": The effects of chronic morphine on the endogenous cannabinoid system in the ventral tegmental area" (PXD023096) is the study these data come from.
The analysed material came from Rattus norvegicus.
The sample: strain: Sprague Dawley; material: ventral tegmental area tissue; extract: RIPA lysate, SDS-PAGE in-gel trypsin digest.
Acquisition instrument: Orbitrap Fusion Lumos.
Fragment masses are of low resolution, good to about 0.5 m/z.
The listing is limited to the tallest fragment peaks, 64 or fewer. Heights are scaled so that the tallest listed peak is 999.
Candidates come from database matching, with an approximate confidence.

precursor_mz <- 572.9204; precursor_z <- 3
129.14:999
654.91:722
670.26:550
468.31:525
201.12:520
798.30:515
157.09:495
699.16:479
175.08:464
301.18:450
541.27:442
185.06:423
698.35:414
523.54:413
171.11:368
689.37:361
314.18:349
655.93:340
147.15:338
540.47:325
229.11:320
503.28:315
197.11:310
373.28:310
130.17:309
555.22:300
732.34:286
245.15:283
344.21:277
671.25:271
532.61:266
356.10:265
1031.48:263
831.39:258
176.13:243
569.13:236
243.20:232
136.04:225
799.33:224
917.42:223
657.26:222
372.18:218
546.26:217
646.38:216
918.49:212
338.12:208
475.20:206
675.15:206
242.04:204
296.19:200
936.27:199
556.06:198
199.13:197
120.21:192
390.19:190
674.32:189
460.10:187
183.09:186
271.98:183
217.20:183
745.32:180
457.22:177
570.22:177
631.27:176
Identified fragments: 175.08: y1 +R | 569.13: y4 +YCQ | 670.26: y5 +T | 798.30: y6 +Q | 468.31: y7^2 +H | 532.61: y8^2 +E | 654.91: y10^2 +PF | 242.04: b2 +KI | 157.09: y1-H2O | 689.37: y11-H3PO4^2 | 555.22: b5-H3PO4 | 475.20: b8-H3PO4^2 | 460.10: b7^2 or y11-H3PO4^3 | 540.47: precursor-H3PO4^3 | 120.21: immonium F | 136.04: immonium Y | 671.25: y5+i | 799.33: y6+i
Suggested sequence: KIS(+79.97)PFEHQTYCQR (confidence 99%)
Modifications: phosphorylation on S3
Chemical formula: C72H110N21O24PS
Share of listed intensity explained: 32%
Measured neutral mass: 1715.739 Da